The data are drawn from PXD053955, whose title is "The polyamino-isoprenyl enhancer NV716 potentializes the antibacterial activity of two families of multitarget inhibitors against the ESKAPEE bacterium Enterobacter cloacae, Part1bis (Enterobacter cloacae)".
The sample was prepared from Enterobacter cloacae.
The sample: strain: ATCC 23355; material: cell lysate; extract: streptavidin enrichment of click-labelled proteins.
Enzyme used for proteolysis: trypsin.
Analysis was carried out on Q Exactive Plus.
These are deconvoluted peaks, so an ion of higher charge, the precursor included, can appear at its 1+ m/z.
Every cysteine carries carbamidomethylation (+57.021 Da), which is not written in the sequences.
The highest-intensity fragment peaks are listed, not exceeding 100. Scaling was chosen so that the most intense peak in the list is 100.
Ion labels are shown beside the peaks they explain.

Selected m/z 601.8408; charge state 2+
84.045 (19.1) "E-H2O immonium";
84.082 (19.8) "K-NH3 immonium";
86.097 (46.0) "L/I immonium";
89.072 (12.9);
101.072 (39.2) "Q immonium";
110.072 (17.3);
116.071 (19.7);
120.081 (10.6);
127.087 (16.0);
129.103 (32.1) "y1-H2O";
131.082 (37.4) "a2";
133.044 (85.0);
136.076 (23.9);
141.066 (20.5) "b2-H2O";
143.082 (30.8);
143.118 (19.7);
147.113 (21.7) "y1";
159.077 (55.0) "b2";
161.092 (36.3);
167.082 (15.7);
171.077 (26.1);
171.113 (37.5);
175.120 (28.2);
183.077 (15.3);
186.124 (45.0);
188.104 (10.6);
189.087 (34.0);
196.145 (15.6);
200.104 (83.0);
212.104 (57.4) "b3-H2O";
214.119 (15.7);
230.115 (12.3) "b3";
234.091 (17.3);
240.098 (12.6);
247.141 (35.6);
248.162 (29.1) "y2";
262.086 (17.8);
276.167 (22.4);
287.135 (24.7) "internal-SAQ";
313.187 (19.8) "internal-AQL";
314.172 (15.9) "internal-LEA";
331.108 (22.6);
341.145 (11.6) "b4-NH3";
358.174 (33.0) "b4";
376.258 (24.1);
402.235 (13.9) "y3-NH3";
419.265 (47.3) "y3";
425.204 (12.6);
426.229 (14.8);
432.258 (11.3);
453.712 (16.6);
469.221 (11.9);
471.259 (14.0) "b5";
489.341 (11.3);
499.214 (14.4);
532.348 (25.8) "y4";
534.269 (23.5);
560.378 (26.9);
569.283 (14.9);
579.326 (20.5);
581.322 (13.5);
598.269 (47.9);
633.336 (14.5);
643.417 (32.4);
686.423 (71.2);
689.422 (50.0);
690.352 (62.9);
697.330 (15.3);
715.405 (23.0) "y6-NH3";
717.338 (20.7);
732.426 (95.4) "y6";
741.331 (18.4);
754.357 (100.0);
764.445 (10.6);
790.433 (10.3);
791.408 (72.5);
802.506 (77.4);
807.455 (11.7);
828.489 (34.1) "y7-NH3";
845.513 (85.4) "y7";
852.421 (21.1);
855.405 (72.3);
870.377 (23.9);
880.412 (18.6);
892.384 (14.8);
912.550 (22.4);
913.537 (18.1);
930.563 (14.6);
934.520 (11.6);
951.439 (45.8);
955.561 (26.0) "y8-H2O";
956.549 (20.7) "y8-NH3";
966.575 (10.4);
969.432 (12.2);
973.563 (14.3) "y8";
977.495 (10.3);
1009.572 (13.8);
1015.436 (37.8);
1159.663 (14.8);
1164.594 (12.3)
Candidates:
1) ASAQLEAIK(carb)TK [0.85]
Modified residues: carbamylation on K9; Chemical formula: C51H91N15O18; Error: +0.3 ppm; Share of listed intensity explained: 32%; Cleavages seen: 8 of 10; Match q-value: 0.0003; Order not fixed by the main ion series: A1-S2, E6-A7